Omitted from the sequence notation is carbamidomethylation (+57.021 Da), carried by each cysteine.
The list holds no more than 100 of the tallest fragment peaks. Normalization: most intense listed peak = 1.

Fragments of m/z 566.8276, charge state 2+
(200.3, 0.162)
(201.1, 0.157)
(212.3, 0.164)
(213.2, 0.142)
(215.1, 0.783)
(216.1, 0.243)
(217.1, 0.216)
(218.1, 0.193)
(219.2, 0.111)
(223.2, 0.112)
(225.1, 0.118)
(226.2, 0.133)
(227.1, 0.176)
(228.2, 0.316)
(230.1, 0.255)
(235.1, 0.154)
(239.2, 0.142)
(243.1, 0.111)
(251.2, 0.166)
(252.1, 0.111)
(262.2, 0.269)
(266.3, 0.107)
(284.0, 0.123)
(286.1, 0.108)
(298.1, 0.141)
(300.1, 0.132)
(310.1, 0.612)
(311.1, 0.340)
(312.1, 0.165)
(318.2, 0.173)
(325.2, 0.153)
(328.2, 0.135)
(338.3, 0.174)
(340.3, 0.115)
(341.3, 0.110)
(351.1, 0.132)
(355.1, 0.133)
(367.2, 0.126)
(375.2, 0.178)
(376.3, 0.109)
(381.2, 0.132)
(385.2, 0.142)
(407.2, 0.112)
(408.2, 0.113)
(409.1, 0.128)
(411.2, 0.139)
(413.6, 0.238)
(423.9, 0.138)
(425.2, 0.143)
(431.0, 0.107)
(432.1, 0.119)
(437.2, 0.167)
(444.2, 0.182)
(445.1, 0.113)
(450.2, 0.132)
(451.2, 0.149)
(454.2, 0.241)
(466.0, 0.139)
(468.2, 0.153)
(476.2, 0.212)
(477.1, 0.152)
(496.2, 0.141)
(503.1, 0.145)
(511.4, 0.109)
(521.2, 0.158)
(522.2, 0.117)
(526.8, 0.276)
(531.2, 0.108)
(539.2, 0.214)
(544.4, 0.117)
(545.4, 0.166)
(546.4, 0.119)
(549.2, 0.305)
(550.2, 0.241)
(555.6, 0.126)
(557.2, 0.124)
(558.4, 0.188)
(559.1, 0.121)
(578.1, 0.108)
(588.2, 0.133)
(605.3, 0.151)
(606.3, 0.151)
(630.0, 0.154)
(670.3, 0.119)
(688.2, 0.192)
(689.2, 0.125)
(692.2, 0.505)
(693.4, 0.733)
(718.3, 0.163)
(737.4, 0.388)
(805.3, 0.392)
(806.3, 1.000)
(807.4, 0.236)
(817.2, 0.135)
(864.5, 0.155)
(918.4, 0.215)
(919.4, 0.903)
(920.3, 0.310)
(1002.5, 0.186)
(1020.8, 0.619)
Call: ITILSETLDK (confidence 99%)
Mods: none
Chemical formula: C50H89N11O18
Precursor error: +1.7 ppm
Intensity explained: 19%
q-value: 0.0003
Precursor neutral mass: 1131.641 Da
Order not shown by the fragments: I1-T2, D9-K10
Labelled peaks: 215.1 is b2 | 262.2 is y2 | 300.1 is a3 | 310.1 is b3-H2O | 328.2 is b3 | 375.2 is y3 | 476.2 is y4 | 588.2 is y5-NH3 | 605.3 is y5 | 692.2 is y6 | 805.3 is y7 | 918.4 is y8 | 1002.5 is y9-NH3

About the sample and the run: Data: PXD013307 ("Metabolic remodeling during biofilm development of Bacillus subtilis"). Taxon: Bacillus subtilis subsp. subtilis NCIB 3610 = ATCC 6051 = DSM 10. Cell pellets lysed in 6 M guanidine HCl with heating, methanol precipitation, reduction/alkylation (TCEP/CAA) in urea, overnight trypsin digestion, Strata-X desalting; peptides analysed by nanoLC-MS/MS on Orbitrap instruments. Experimental condition: strain: NCIB 3610; material: pellicle biofilm cells; time: 32 h. Peptides were produced with trypsin as the protease. How were the ions fragmented? By HCD. Expect fragment mass errors of up to 0.5 m/z.